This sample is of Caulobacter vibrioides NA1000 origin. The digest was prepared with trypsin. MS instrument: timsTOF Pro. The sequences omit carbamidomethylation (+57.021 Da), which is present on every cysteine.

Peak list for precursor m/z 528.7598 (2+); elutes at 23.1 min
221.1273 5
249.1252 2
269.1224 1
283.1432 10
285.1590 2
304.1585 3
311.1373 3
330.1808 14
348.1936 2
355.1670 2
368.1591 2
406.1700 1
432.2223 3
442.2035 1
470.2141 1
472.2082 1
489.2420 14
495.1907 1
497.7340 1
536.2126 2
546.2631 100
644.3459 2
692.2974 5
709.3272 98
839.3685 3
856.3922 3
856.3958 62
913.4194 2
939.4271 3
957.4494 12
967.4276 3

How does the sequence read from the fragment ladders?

In neutral form, the 2+ precursor at m/z 528.7598 has a mass of 1055.505 Da.

y series (read from the C-terminus; start 19.018, water plus a proton):
y2 304.1585: +285.1407 = a mass that would fit E + R, or V + W
y3 432.2223: +128.0638 = Q
y4 489.2420: +57.0197 = G
y5 546.2631: +57.0211 = G
y6 709.3272: +163.0641 = Y
y7 856.3958: +147.0686 = F
y8 957.4494: +101.0536 = T
Beyond the last y ion, up to the whole peptide (MH+): 99.06 = V

That gives VTFYGGQ[285.1407 Da]; these steps do not settle the rest.

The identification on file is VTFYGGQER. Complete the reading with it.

285.1407 = ER (calculated 285.144)
The peptide's calculated mass is 1055.504 Da.

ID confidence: confident
Fragment assignments:
546.26: y5
709.33: y6
856.40: y7
489.24: y4
330.18: b3-H2O
957.45: y8
283.14: FY-CO internal
221.13: TF-CO internal
692.30: y6-NH3
311.14: FY internal
939.43: y8-H2O
304.16: y2
432.22: y3
839.37: y7-NH3
348.19: b3
368.16: FYG internal
249.13: TF internal
355.17: y6++
406.17: YGGQ internal